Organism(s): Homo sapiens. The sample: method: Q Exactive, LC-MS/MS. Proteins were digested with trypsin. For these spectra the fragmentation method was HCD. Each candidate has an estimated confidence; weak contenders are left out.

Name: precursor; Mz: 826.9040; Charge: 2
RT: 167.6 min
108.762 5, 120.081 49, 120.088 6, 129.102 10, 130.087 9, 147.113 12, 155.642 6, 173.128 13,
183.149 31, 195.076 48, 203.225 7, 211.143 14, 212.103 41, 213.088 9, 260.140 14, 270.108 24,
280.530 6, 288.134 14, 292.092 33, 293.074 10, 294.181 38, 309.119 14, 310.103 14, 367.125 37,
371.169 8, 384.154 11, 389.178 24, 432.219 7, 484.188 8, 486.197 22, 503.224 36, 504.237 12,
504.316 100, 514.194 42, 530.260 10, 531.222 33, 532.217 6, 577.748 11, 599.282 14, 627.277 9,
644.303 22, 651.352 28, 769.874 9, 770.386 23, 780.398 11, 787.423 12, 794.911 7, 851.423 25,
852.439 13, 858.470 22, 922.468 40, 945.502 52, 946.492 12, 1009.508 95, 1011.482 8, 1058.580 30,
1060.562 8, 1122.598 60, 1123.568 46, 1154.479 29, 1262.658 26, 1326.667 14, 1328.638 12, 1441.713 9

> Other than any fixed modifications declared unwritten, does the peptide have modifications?
Yes, it is modified: oxidation on M11.

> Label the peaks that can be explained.
y1: 147.11
y2: 294.18
y4: 504.32
y5: 651.35
y6: 780.40
y7: 851.42
y8: 922.47
y9: 1009.51
y10: 1122.60
y12: 1326.67
y13: 1441.71
y14++: 769.87
b2: 212.10
b4: 384.15
b5: 531.22
b6: 644.30
y1-H2O: 129.10
y1-NH3: 130.09
y8-CH4SO: 858.47
y9-CH4SO: 945.50
y10-CH4SO: 1058.58
b2-NH3: 195.08
b3-H2O: 309.12
b3-NH3: 310.10
b4-NH3: 367.13
b5-NH3: 514.19
b6-NH3: 627.28
a5: 503.22
internal-PL-CO: 183.15
internal-PL: 211.14
internal-PD: 213.09
internal-PDG: 270.11
internal-PDGFL: 530.26
immonium F: 120.08

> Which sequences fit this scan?
* NPDGFLSAAEM[+15.9949]PLFK, 0.99

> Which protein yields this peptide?
Protein GPR108 (GPR108, Q9NPR9), residues 248 to 262.